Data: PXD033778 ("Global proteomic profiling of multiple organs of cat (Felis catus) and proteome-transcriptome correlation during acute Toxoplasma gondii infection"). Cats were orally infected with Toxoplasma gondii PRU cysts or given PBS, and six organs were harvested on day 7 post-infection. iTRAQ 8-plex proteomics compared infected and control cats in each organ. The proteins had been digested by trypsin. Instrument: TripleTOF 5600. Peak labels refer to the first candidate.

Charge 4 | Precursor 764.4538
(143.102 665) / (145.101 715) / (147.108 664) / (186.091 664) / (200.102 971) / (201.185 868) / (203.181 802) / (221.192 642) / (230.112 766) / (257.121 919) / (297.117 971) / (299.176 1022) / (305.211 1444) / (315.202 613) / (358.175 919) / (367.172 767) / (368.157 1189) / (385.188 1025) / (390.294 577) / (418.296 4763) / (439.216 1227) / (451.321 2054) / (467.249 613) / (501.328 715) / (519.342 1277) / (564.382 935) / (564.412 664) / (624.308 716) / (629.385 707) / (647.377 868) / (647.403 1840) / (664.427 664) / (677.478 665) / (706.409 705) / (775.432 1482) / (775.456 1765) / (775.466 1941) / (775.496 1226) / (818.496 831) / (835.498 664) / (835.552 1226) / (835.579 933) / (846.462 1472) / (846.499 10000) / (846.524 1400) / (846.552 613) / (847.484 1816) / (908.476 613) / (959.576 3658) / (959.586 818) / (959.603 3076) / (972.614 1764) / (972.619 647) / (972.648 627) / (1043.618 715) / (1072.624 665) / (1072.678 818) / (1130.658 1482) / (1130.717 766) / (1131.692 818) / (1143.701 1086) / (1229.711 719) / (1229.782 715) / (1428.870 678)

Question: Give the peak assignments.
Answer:
y1 451.321
y2 564.412
y3 677.478
y5 835.552
y6 972.614
y11 1428.870
y14²⁺ 835.498
b1 418.296
b2 519.342
b3 647.403
b4 775.466
b5 846.499
b6 959.586
b7 1072.678
b8 1143.701
y11-NH3²⁺ 706.409
b2-H2O 501.328
b3-H2O 629.385
a1 390.294
internal QA 200.102
internal TQ 230.112
internal TQQ 358.175
internal SAHA 367.172
intact tag 305.211

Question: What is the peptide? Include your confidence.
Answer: [+304.2054]-ITQQAIIAQNAAVQAVSAHASILK[+304.2054]
Chance of being right: 99%